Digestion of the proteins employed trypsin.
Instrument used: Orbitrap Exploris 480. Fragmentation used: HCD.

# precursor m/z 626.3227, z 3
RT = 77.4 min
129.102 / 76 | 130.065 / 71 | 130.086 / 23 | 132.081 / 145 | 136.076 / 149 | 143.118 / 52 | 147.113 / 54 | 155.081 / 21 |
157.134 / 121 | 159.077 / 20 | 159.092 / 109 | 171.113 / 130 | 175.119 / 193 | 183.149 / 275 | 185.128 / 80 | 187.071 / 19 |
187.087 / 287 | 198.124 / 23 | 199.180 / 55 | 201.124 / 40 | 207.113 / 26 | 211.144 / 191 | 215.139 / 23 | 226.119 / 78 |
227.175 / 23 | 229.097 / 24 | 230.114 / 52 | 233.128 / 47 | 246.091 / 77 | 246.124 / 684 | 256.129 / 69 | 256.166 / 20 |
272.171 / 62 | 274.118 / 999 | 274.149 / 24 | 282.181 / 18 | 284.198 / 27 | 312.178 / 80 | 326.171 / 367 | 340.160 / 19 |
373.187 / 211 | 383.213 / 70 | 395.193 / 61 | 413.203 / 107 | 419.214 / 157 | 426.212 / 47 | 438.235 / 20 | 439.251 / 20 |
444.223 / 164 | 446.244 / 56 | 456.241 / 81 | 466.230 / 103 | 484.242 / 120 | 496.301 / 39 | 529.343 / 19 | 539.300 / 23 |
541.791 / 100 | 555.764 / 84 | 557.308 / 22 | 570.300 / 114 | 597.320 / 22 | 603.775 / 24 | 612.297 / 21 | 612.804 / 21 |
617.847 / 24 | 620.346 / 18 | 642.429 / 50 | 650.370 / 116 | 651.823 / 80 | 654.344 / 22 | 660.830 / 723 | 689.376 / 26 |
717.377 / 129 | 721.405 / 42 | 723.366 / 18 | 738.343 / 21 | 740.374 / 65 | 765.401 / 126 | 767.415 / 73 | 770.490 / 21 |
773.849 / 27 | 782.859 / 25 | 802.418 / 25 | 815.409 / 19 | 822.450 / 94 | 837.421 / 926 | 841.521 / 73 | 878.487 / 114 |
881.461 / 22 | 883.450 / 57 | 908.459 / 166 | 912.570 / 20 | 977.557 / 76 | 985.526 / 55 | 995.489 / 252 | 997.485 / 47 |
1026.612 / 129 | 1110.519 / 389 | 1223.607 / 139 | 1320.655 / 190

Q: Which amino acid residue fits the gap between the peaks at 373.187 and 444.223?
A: Between the peaks lies a gap of 71.036, matching alanine (A), for which the residue mass is 71.037.

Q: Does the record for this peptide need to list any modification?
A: The answer is no.

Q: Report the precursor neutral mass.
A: With 1.00728 as the proton mass, (m/z − 1.00728) × 3 = 1875.946 Da.

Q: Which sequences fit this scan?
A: SWVALPLDSAPDELAHR
Match confidence: very high

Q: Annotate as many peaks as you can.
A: 175.119 is y1+, 312.178 is y2+, 383.213 is y3+, 496.301 is y4+, 740.374 is y6+, 837.421 is y7+, 419.214 is y7++, 908.459 is y8+, 995.489 is y9+, 1110.519 is y10+, 555.764 is y10++, 1223.607 is y11+, 1320.655 is y12+, 660.830 is y12++, 717.377 is y13++, 274.118 is b2+, 373.187 is b3+, 444.223 is b4+, 557.308 is b5+, 651.823 is y12-H2O++, 426.212 is b4-H2O+, 539.300 is b5-H2O+, 246.124 is a2+, 143.118 is int VA-CO, 157.134 is int AL-CO, 159.077 is int SA, 171.113 is int VA, 183.149 is int LP-CO, 185.128 is int AL, 211.144 is int LP, 256.129 is int SAP, 282.181 is int ALP, 284.198 is int VAL, 326.171 is int PLD, 413.203 is int PLDS, 484.242 is int PLDSA, 159.092 is immonium W

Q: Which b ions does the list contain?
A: b2, b3, b4 and b5.

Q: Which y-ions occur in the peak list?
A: y1, y2, y3, y4, y6, y7, y8, y9, y10, y11, y12 and y13.

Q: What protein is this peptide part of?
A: MmcQ/YjbR family DNA-binding protein (Pden_4064, A1B9D6), residues 74 to 90.